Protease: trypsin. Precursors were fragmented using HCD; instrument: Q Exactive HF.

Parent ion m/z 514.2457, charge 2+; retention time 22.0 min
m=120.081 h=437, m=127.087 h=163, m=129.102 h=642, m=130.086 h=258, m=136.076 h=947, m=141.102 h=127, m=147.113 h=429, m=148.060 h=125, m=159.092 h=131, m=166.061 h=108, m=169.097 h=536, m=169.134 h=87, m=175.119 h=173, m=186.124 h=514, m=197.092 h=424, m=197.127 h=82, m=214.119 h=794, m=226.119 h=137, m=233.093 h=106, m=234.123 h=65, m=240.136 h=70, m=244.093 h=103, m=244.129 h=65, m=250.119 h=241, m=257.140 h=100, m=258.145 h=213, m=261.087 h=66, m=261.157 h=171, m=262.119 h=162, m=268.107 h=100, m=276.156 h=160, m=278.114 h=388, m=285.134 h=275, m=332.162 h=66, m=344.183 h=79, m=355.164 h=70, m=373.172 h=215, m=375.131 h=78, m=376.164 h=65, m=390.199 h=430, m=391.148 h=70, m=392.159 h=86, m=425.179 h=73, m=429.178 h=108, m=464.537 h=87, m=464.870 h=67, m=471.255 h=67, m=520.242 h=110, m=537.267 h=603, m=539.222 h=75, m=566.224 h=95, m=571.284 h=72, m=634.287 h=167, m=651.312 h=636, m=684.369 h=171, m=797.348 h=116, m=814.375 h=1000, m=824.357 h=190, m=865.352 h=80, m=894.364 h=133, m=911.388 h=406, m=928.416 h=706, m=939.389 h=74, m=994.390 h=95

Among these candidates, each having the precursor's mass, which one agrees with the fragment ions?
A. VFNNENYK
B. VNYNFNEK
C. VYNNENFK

Option B, VNYNFNEK.

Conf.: 99%
Fragment ions: 120.08 is immonium F | 129.10 is y1-H2O | 130.09 is y1-NH3 | 136.08 is immonium Y | 147.11 is y1 | 186.12 is a2 | 197.09 is b2-NH3 | 214.12 is b2 | 234.12 is internal-NF-CO | 244.09 is internal-NE | 250.12 is internal-NY-CO | 258.15 is y2-H2O | 262.12 is internal-NF | 276.16 is y2 | 278.11 is internal-NY | 373.17 is y3-NH3 | 376.16 is internal-NFN | 390.20 is y3 | 392.16 is internal-NYN | 520.24 is y4-NH3 | 537.27 is y4 | 539.22 is internal-NYNF | 634.29 is y5-NH3 | 651.31 is y5 | 797.35 is y6-NH3 | 814.38 is y6 | 911.39 is y7-NH3 | 928.42 is y7